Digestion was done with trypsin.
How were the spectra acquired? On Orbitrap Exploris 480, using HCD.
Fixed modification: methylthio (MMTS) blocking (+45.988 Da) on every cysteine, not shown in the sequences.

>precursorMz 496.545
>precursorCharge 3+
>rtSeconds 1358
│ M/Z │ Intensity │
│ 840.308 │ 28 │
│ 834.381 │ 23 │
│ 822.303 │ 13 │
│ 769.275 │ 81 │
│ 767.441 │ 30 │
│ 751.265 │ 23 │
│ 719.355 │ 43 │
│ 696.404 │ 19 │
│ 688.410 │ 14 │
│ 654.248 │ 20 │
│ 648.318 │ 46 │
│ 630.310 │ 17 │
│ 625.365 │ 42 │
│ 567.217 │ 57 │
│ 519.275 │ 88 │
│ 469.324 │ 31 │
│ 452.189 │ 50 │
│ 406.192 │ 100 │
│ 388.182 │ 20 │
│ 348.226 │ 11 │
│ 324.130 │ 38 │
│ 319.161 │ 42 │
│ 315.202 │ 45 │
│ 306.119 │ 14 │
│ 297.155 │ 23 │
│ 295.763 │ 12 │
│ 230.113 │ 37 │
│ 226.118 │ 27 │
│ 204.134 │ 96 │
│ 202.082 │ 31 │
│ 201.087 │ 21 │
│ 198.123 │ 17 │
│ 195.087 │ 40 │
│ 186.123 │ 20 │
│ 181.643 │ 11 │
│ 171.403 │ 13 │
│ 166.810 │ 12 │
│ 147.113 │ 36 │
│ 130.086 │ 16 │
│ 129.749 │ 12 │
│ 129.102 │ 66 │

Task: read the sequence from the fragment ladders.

The precursor's neutral mass is 1486.613 Da, given m/z 496.545 and charge 3+.

We read the y series from the C-terminus, starting from water plus a proton (19.018):
y1 147.113: +128.095 = K
y2 204.134: +57.021 = G
y3 319.161: +115.027 = D
y4 406.192: +87.031 = S
y5 519.275: +113.083 = L/I
y6 648.318: +129.043 = E
y7 719.355: +71.037 = A
y8 834.381: +115.026 = D
How far from the last y ion to MH+? 653.24 = an unassigned stretch

The b series goes from the N-terminus, and its starting value is a proton (1.007):
b2 195.087: +194.080 = a gap, perhaps G + H
b3 324.130: +129.043 = E
b4 452.189: +128.059 = Q
b5 567.217: +115.028 = D
b6 654.248: +87.031 = S
b7 769.275: +115.027 = D
b8 840.308: +71.033 = A

Reading, N- to C-terminus: [194.080 Da]EQDSDAELSDGK (unresolved stretches are given as masses). Any L could be I.

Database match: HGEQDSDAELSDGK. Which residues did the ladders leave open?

HG accounts for the 194.080 gap (calc. 194.080).
The peptide's calculated mass is 1486.617 Da.

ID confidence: 99%
Fragment matches: 129.102 -> y(1)-H2O, 130.086 -> y(1)-NH3, 147.113 -> y(1), 186.123 -> y(2)-H2O, 195.087 -> b(2), 201.087 -> internal AE, 204.134 -> y(2), 306.119 -> b(3)-H2O, 319.161 -> y(3), 324.130 -> b(3), 388.182 -> y(4)-H2O, 406.192 -> y(4), 452.189 -> b(4), 519.275 -> y(5), 567.217 -> b(5), 630.310 -> y(6)-H2O, 648.318 -> y(6), 654.248 -> b(6), 719.355 -> y(7), 751.265 -> b(7)-H2O, 769.275 -> b(7), 822.303 -> b(8)-H2O, 834.381 -> y(8), 840.308 -> b(8)